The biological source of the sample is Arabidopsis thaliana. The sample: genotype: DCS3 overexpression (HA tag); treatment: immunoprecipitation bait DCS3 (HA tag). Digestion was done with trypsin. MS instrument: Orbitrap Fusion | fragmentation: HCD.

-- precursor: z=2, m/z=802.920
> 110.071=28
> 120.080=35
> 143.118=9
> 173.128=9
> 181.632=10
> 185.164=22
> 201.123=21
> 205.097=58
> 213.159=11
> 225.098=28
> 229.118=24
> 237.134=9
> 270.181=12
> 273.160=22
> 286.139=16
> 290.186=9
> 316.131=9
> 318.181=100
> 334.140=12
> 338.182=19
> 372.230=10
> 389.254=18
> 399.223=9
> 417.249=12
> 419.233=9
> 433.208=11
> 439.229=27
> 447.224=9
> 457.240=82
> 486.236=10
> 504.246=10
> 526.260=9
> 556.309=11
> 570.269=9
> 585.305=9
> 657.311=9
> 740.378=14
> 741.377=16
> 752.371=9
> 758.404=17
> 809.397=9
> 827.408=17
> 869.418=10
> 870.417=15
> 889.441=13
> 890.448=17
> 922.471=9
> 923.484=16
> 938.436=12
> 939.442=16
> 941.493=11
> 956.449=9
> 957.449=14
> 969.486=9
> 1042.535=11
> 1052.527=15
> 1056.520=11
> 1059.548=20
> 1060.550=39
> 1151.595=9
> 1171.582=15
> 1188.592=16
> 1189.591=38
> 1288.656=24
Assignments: 457.24 (y4), 556.31 (y5), 758.40 (y7), 889.44 (y8), 1059.55 (y10), 1188.59 (y11), 205.10 (b2), 318.18 (b3), 417.25 (b4), 439.23 (y4-H2O), 585.31 (b6-H2O), 290.19 (a3), 389.25 (a4), 270.18 (int(GIV)), 286.14 (int(VEG)), 316.13 (int(MTT-H2O)), 334.14 (int(MTT)), 338.18 (int(TVH)), 399.22 (int(GIVE)), 433.21 (int(MTTV)), 447.22 (int(LMTT)), 110.07 (immonium H), 120.08 (immonium F)
Top candidate: FGIVEGLMTTVHSIT (0.99)
Explained intensity: 48%
Bonds covered: 8 of 14
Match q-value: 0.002
Neutral mass: 1603.825 Da
Peptide ends: one end was not made by the enzyme
Order not fixed by the main ion series: F1-G2, G6-L7, H12-T15